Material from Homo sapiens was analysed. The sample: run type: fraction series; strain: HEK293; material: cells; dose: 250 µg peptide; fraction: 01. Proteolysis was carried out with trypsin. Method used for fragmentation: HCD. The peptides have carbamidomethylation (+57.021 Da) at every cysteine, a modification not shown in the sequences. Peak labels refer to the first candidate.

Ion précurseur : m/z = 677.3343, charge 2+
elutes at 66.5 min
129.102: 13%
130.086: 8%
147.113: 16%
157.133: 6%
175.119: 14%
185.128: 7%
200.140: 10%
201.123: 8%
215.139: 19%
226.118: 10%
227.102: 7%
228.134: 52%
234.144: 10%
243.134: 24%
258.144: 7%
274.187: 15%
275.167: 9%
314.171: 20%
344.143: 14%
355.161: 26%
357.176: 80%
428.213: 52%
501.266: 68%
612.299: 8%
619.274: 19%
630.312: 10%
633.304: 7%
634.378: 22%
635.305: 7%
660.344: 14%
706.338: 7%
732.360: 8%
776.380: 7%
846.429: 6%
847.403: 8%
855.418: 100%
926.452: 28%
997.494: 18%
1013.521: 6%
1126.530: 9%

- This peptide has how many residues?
  12 residues.

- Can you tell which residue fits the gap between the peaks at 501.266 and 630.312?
  The gap equals 129.046 and corresponds to glutamate (E), which has a residue mass of 129.043.

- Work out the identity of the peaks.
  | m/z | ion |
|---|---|
| 147.113 | y1 +K |
| 275.167 | y2 +Q |
| 501.266 | y4 +PE |
| 630.312 | y5 +E |
| 855.418 | y7 +PQ |
| 926.452 | y8 +A |
| 997.494 | y9 +A |
| 1126.530 | y10 +E |
| 228.134 | b2 +[Carbamyl]-AI |
| 357.176 | b3 +E |
| 428.213 | b4 +A |
| 129.102 | y1-18 |
| 130.086 | y1-17 |
| 258.144 | y2-17 |
| 612.299 | y5-18 |
| 200.140 | a2 |
| 215.139 | internal IE-28 |
| 226.118 | internal PQ |
| 227.102 | internal EP |
| 243.134 | internal IE |
| 314.171 | internal IEA |
| 355.161 | internal PQE |

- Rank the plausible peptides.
  [Carbamyl]-AIEAAPQEPEQK (prob. 99%)

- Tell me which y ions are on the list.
  y1, y2, y4, y5, y7, y8, y9 and y10.

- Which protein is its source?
  FLYWCH family member 2 (FLYWCH2, Q96CP2), residues 90 to 101.